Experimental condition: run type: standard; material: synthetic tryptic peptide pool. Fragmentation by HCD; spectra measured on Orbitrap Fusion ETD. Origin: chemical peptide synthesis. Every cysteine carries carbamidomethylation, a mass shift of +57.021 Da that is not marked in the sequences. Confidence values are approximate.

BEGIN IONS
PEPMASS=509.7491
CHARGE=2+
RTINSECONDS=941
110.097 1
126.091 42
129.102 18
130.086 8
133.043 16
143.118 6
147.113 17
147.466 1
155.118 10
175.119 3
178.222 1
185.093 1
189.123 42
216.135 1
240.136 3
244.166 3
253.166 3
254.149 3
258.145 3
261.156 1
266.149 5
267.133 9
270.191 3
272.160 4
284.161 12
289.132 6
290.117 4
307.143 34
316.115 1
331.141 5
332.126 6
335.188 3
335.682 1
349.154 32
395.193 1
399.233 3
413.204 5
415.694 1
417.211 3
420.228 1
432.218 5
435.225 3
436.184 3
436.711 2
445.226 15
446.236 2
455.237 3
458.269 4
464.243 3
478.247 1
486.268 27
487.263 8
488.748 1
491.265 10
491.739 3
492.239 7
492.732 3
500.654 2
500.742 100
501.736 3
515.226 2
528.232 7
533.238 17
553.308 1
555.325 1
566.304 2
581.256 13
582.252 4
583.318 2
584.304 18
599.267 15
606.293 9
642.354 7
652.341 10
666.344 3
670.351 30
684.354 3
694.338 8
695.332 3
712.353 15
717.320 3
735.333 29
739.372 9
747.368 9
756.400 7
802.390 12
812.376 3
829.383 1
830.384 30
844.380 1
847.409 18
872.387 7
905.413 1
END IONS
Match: [Delta:H(2)C(2)]-EKEDAICK (strong)
Mods: an acetaldehyde adduct on the N-terminus | Calculated mass: 1017.4801 Da | Matched intensity: 44% | Bond coverage: 7 of 7 | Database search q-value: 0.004 | Neutral mass: 1017.484 Da
Matched peaks: 147.113 is y1, 307.143 is y2, 420.228 is y3, 491.265 is y4, 606.293 is y5, 735.333 is y6, 432.218 is y7²⁺, 284.161 is b2, 413.204 is b3, 528.232 is b4, 599.267 is b5, 712.353 is b6, 872.387 is b7, 129.102 is y1-H2O, 130.086 is y1-NH3, 289.132 is y2-H2O, 290.117 is y2-NH3, 717.320 is y6-H2O, 266.149 is b2-H2O, 267.133 is b2-NH3, 395.193 is b3-H2O, 581.256 is b5-H2O, 694.338 is b6-H2O, 695.332 is b6-NH3, 684.354 is a6, 500.742 is precursor-H2O²⁺, 316.115 is internal-EDA, 133.043 is immonium C(cam)